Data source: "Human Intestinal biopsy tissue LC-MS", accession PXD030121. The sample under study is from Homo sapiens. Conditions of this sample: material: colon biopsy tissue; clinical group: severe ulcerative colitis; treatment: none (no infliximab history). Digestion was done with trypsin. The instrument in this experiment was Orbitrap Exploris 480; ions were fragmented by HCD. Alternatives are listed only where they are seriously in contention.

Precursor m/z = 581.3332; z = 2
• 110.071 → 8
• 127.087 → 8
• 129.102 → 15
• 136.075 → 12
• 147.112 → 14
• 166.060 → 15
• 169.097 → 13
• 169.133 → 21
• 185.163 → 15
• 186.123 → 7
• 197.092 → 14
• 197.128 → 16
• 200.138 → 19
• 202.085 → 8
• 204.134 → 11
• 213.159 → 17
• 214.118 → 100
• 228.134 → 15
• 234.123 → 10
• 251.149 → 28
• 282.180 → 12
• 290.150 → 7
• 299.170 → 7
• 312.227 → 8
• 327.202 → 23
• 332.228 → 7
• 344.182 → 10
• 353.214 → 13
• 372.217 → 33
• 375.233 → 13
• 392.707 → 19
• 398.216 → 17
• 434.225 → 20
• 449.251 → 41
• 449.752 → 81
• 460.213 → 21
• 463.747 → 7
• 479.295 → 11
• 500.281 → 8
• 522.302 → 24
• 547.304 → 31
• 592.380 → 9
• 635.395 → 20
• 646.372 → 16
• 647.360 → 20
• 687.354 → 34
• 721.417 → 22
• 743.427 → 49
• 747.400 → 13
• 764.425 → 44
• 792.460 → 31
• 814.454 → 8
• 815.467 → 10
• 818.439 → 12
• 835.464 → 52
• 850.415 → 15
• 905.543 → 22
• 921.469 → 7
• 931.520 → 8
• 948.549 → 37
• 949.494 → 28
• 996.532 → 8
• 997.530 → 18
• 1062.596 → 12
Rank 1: VNLAELFK[Carbamyl]GK (85%); alternatively another sequence or form (15%)
Modified residues: carbamylation on K8
Monoisotopic mass: 1160.6554 Da
Precursor mass error: -3.0 ppm
Cleavages seen: 8 of 9
Neutral mass: 1160.652 Da
Ion assignments: 129.102 [y1-H2O]; 147.112 [y1]; 186.123 [a2]; 197.092 [b2-NH3]; 204.134 [y2]; 214.118 [b2]; 299.170 [int(NLA)]; 327.202 [b3]; 375.233 [y3]; 522.302 [y4]; 747.400 [y6-NH3]; 764.425 [y6]; 818.439 [y7-NH3]; 835.464 [y7]; 931.520 [y8-NH3]; 948.549 [y8]; 1062.596 [y9]